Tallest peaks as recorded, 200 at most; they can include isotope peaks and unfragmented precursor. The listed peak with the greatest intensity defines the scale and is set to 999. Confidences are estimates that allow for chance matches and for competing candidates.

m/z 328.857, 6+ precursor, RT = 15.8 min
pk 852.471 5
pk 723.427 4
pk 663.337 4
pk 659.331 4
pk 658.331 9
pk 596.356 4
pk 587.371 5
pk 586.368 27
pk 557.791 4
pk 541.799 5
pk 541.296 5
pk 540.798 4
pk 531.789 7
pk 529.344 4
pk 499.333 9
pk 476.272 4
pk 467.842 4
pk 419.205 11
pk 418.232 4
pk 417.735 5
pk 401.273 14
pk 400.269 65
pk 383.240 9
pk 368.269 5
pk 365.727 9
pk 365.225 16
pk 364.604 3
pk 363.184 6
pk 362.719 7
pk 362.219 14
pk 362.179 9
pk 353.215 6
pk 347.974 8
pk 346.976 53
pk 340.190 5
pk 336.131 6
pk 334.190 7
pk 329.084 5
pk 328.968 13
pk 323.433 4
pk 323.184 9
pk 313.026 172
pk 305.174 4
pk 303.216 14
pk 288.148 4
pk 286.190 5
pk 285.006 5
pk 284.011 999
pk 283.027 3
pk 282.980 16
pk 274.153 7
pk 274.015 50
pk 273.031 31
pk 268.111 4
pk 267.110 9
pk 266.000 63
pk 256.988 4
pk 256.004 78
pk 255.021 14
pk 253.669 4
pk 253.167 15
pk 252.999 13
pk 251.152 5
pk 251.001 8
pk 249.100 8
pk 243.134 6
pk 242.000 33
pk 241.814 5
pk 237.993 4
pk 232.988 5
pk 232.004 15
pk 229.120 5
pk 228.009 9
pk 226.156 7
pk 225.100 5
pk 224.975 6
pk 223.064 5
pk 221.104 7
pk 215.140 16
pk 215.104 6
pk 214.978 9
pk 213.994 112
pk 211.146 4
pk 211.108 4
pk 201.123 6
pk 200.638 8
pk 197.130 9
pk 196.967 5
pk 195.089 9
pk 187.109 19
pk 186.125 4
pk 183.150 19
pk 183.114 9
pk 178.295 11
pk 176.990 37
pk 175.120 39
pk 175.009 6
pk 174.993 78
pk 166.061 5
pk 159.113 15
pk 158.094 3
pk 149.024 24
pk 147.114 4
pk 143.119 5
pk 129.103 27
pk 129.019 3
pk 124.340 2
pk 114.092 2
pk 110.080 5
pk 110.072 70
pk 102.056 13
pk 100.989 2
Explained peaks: imm H (110.072); y3 (400.269); y1 (175.120); y5 (586.368); a2 (215.140); y2 (303.216); y3 isotope (401.273); y6^2+ (362.219); imm E (102.056); y3-NH3 (383.240); y4 (499.333); y3^2+ (200.638); y9-H2O^2+ (531.789); y6^2+ isotope (362.719); y6-H2O^2+ (353.215); b2 (243.134); y5 isotope (587.371); y7 (852.471); y2-NH3 (286.190); y6^3+ (241.814); y7-H2O^2+ (417.735); y6 (723.427); y8^2+ (476.272); y9^2+ (540.798); y7-H2O^2+ isotope (418.232); y1-NH3 (158.094)
First choice: IELHGKPIEVEHSVPKR
Conf.: 90%
Calculated monoisotopic mass: 1967.0952 Da; Share of listed intensity explained: 14%; From protein: Insulin-like growth factor 2 mRNA-binding protein 3 (IGF2BP3, O00425); Protein's organism: Homo sapiens; Neutral mass: 1967.098 Da

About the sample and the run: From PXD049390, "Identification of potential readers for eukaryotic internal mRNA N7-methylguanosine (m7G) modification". The material is from Homo sapiens. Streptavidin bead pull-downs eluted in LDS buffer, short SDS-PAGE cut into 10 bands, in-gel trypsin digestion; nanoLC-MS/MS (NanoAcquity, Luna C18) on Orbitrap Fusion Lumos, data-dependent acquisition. Sample conditions: strain: HepG2; material: cell lysate; extract: biotinylated RNA probe streptavidin pull-down; fraction: gel band 04. The protease used was trypsin. MS/MS acquired on Orbitrap Fusion Lumos.